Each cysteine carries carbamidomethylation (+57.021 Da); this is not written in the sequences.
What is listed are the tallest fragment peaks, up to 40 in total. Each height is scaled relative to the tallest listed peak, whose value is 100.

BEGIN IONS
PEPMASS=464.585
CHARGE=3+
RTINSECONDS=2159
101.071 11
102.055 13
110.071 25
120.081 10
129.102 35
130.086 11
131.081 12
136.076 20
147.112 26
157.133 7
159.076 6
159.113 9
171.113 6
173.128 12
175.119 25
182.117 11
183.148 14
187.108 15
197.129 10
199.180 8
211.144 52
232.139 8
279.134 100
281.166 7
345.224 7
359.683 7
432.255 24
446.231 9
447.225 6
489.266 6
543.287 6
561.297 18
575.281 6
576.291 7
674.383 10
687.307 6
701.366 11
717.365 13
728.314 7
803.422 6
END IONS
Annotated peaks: [(102.055, "imm E"), (110.071, "imm H"), (175.119, "y1"), (232.139, "y2"), (345.224, "y3"), (359.683, "b6++"), (432.255, "y4"), (543.287, "y5-H2O"), (561.297, "y5"), (674.383, "y6"), (803.422, "y7")]
Assignment: KHHSVELESLGR [confident]
Mods: none
Chemical formula: C59H98N20O19
Theoretical neutral mass: 1390.7317 Da
Intensity explained: 25%
Bonds covered: 7 of 11
Protein: Nesprin-1 (Syne1, Q6ZWR6)
Stretches of unproven order: K1-V5

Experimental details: The study's record names Mus musculus and Rattus norvegicus. Sample conditions: material: brain membrane fraction; treatment: none (input membranes); method: Q Exactive HF-X, HCD top25. Enzymatic digestion was performed using trypsin. Fragmentation technique: HCD.